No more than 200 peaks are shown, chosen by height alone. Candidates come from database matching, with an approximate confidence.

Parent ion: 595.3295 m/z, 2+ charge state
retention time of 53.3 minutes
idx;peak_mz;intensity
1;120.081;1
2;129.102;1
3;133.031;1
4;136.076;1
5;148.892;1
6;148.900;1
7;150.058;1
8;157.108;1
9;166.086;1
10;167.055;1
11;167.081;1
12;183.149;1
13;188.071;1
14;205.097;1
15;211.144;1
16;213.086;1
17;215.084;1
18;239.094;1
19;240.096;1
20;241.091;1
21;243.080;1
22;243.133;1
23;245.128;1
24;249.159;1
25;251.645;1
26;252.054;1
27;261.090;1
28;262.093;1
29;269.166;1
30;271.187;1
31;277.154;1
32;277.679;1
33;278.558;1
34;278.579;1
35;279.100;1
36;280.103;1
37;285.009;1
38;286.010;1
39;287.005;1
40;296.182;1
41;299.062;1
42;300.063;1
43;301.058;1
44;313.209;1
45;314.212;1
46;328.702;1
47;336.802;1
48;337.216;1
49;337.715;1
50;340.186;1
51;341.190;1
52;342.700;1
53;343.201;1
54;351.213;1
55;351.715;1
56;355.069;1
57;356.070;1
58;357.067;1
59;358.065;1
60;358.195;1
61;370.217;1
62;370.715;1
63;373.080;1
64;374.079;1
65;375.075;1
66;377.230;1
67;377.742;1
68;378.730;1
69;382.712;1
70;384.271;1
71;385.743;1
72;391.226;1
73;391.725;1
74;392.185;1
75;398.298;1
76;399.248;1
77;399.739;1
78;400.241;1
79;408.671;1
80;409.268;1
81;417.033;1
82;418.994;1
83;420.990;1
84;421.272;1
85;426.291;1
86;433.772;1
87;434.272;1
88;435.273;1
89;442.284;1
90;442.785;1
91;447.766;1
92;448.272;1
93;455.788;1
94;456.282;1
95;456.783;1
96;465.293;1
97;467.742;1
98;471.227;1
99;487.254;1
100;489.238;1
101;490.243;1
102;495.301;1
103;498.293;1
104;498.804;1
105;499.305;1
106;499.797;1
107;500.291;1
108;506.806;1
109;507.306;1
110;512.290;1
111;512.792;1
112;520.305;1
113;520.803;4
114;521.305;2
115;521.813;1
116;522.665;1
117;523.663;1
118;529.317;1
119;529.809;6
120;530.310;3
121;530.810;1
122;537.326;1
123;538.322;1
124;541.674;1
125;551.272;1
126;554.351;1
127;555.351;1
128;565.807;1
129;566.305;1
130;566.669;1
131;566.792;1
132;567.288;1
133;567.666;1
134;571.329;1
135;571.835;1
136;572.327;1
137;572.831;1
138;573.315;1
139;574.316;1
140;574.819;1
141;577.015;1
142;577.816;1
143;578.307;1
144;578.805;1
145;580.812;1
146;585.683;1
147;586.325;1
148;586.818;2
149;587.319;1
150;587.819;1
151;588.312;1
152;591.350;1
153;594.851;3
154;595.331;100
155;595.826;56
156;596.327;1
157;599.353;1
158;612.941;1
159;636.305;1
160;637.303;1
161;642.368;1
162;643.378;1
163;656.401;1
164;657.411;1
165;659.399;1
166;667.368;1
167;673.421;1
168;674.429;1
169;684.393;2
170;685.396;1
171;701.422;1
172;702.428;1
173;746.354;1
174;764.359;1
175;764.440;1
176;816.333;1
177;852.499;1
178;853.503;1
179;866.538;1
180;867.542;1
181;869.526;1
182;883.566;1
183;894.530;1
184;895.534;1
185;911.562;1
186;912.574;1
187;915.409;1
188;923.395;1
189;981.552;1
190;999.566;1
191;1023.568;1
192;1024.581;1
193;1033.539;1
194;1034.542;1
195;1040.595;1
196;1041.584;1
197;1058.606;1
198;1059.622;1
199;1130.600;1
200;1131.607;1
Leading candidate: RRIQFPIEM, firm, 99%
PTMs: none; Precursor error: +0.6 ppm; Backbone bonds with an ion: 8 of 8
Peak assignments:
150.058  y1
279.100  y2
392.185  y3
489.238  y4
636.305  y5
764.359  y6
1033.539  y8
313.209  b2
426.291  b3
554.351  b4
277.679  b4^2
701.422  b5
351.213  b5^2
399.739  b6^2
911.562  b7
456.282  b7^2
1040.595  b8
520.803  b8^2
261.090  y2-H2O
471.227  y4-H2O
746.354  y6-H2O
296.182  b2-NH3
409.268  b3-NH3
537.326  b4-NH3
269.166  b4-NH3^2
684.393  b5-NH3
342.700  b5-NH3^2
391.226  b6-NH3^2
894.530  b7-NH3
447.766  b7-NH3^2
1023.568  b8-NH3
512.290  b8-NH3^2
398.298  a3
673.421  a5
883.566  a7
586.325  precursor-H2O^2
586.818  precursor-NH3^2
595.331  precursor^2
183.149  int PI-CO
211.144  int PI
243.133  int IE
245.128  int FP
340.186  int PIE
487.254  int FPIE
120.081  Imm-F
262.093  y2-H2O 13C
280.103  y2 13C
314.212  b2 13C
341.190  int PIE 13C
343.201  b5-NH3^2 13C
351.715  b5^2 13C
391.725  b6-NH3^2 13C
400.241  b6^2 13C
448.272  b7-NH3^2 13C
456.783  b7^2 13C
490.243  y4 13C
512.792  b8-NH3^2 13C
521.305  b8^2 13C
555.351  b4 13C
587.319  precursor-NH3^2 13C
587.819  precursor-NH3^2 13C2
637.303  y5 13C
674.429  a5 13C
685.396  b5-NH3 13C
702.428  b5 13C
895.534  b7-NH3 13C
1024.581  b8-NH3 13C
1034.542  y8 13C

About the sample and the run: The analysed material came from Homo sapiens. The sample: material: tumor tissue; clinical group: clear cell renal cell carcinoma; extract: HLA class I peptides (W6/32 immunoprecipitation). No digest: the peptides were measured without adding a protease. The instrument was LTQ Orbitrap, and the fragmentation method was HCD.